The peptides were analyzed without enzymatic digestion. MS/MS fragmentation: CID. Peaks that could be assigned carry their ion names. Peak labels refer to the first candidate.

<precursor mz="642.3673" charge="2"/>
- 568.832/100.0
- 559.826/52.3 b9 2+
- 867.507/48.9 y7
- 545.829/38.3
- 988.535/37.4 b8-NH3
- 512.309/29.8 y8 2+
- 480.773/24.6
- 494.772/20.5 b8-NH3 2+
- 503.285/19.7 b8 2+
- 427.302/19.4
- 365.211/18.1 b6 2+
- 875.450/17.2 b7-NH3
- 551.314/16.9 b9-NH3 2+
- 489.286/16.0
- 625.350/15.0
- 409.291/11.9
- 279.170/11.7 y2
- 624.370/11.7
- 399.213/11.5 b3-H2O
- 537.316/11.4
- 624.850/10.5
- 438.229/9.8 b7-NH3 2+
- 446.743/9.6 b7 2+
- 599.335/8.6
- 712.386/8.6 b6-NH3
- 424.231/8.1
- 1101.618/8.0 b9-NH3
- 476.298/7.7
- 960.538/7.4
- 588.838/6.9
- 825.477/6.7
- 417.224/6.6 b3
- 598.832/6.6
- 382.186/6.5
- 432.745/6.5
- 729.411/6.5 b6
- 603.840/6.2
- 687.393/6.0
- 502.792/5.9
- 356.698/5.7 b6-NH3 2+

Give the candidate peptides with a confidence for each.
YPRGVRYILF [99%]

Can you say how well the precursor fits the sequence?
The expected m/z is 642.3666, making the error +1.1 ppm.

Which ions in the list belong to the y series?
y2, y7 and y8.

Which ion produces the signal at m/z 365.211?
Assignment for m/z 365.211: b6 2+, i.e. the first 6 residues (YPRGVR), charge 2+.

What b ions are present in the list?
b3, b6, b7, b8 and b9.